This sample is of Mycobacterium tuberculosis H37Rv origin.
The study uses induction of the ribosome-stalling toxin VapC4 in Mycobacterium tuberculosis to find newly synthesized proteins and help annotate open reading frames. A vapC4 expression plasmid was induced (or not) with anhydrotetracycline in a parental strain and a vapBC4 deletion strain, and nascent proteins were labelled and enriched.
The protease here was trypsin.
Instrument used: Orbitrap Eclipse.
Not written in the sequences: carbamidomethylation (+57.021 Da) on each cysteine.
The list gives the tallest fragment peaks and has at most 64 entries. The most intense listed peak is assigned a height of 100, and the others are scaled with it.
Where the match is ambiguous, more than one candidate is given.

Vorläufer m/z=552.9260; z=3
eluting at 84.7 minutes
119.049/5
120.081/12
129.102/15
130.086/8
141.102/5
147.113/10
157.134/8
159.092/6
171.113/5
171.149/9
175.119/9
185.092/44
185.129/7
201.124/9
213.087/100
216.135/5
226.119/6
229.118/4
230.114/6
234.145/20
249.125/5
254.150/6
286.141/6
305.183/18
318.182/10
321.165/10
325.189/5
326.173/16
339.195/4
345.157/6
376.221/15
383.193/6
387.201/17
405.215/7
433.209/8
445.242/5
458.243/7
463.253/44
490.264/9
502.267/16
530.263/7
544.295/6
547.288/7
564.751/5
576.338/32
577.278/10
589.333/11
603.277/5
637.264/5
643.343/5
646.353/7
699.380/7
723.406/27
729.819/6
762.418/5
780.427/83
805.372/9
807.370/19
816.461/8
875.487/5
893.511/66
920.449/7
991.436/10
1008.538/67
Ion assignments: y1 175.119, y5 577.278, y7 805.372, y9 991.436, y10++ 564.751, y13++ 729.819, b4-H2O 325.189, a2 171.149, imm. W 159.092
Candidate: VVGSWHGEPMPMSSR
Posterior probability: 0.90
Chemical formula: C71H109N21O21S2 | Precursor error: +0.8 ppm | Cleavages seen: 6 of 14 | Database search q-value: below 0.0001 | Organism: Mycobacterium tuberculosis | Observed mass: 1655.756 Da | Order not shown by the fragments: G3-W5, G7-E8, P9-M10, P11-S14